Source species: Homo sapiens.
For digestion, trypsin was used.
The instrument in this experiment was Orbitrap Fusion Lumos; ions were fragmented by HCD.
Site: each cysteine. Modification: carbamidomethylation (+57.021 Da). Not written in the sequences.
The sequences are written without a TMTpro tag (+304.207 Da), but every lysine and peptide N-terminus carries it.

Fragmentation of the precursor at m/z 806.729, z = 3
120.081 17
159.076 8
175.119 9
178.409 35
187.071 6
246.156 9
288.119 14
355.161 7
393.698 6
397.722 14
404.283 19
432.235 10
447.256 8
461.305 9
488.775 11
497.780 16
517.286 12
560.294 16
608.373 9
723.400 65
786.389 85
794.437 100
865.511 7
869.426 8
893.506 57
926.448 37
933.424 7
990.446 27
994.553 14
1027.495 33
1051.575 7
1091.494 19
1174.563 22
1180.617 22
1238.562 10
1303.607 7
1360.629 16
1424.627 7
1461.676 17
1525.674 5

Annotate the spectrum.
175.12: y1 +R, 246.16: y2 +A, 432.24: y3 +W, 560.29: y4 +Q, 786.39: y6 +PE, 393.70: y6++, 933.42: y7 +M[Oxidation], 990.45: y8 +G, 1091.49: y9 +T, 1238.56: y10 +F, 1424.63: y12 +GE, 1525.67: y13 +T, 404.28: b1 +V, 461.31: b2 +G, 608.37: b3 +F, 723.40: b4 +D, 794.44: b5 +A, 893.51: b6 +V, 994.55: b7 +T, 1051.58: b8 +G, 1180.62: b9 +E, 869.43: y7-CH4SO, 926.45: y8-CH4SO, 1027.50: y9-CH4SO, 1174.56: y10-CH4SO, 1303.61: y11-CH4SO, 1360.63: y12-CH4SO, 1461.68: y13-CH4SO, 865.51: a6, 159.08: int. TG, 187.07: int. DA, 288.12: int. TGE, 355.16: int. PEQ, 120.08: imm F

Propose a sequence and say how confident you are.
VGFDAVTGEFTGM[Oxidation]PEQWAR
Estimated probability: 0.99

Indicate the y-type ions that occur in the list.
y1, y2, y3, y4, y6, y7, y8, y9, y10, y12 and y13.

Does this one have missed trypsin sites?
Missed sites: 0.

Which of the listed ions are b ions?
b1, b2, b3, b4, b5, b6, b7, b8 and b9.